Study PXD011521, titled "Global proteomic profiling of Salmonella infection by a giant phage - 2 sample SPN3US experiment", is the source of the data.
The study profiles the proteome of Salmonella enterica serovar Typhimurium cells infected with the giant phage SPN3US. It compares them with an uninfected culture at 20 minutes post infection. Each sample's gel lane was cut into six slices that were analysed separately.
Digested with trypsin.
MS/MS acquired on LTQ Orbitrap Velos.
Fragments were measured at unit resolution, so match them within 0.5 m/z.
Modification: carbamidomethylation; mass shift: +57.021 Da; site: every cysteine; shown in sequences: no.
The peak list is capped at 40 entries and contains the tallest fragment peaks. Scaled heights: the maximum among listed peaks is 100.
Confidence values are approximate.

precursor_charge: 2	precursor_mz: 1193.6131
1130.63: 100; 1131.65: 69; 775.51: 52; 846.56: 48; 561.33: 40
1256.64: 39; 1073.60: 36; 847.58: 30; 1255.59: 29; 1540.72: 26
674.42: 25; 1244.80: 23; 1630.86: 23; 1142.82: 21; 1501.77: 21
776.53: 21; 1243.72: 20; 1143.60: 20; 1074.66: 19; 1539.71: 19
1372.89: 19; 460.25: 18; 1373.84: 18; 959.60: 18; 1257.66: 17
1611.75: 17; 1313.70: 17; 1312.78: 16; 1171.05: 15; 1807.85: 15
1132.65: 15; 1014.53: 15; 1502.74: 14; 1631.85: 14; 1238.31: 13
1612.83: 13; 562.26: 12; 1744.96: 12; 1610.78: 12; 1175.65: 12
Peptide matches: {"AN(deam)EVDLLEEELGNLATLTDVVK": "65%", "ANEVDLLEEELGN(deam)LATLTDVVK": "5%"}
Same sequence; the site is what is uncertain.
Assigned peaks, taking the likeliest candidate:
mz,ion
460.25,y_4
561.33,y_5
562.26,y_5 isotope
674.42,y_6
775.51,y_7
776.53,y_7 isotope
846.56,y_8
847.58,y_8 isotope
959.60,y_9
1014.53,b_9
1073.60,y_10
1074.66,y_10 isotope
1130.63,y_11
1131.65,y_11 isotope
1243.72,y_12
1256.64,b_11
1257.66,b_11 isotope
1313.70,b_12
1372.89,y_13
1373.84,y_13 isotope
1501.77,y_14
1502.74,y_14 isotope
1540.72,b_14
1611.75,b_15
1630.86,y_15
1631.85,y_15 isotope
1807.85,b_17-H2O